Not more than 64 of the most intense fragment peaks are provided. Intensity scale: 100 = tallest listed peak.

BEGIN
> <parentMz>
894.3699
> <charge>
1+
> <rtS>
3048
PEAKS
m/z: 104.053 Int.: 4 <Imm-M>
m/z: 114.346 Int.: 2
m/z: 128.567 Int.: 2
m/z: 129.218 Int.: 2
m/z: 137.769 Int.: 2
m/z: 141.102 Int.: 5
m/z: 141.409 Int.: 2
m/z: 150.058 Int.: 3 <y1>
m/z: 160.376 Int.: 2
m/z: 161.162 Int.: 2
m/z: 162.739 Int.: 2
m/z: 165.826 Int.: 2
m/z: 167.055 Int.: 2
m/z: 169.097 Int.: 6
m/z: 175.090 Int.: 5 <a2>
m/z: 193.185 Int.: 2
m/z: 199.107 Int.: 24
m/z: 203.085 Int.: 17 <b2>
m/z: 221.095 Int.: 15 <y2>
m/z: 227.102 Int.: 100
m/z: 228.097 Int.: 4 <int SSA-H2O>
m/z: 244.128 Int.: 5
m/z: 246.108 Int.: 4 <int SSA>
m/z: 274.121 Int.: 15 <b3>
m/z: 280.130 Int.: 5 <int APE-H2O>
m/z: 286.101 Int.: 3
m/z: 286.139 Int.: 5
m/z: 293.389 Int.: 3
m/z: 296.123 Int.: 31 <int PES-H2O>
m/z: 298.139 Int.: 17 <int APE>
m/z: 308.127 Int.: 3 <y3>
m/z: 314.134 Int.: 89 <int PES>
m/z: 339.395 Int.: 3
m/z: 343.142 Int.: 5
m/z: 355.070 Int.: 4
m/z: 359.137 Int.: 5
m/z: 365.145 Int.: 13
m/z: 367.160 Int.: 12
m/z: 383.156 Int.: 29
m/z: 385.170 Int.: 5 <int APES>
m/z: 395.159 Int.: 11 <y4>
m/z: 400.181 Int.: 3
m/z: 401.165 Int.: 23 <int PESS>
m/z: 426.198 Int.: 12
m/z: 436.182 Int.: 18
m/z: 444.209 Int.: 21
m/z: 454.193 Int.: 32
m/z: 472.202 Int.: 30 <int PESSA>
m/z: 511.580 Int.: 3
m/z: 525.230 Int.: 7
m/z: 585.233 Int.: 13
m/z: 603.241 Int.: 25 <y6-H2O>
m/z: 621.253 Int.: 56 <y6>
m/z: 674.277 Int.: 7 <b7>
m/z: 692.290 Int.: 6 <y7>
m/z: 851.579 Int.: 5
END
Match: MAAPESSAM (almost certain)
Monoisotopic mass: 893.3623 Da
Precursor mass error: +0.4 ppm
Bond coverage: 6 of 8
Source protein: Protein SON (SON, P18583)
Organism: Homo sapiens
Stretches of unproven order: M1-A2, P4-E5

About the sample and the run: Species of origin: Homo sapiens. Conditions of this sample: strain: CD4.221 HLA-C*03:03 transfectant; material: B cell line cells; treatment: HIV-1 NL4-3 infection; extract: HLA class I-bound peptides (W6/32 immunoprecipitation). Measurement was carried out with no protease digestion. Data were collected on Orbitrap Fusion Lumos.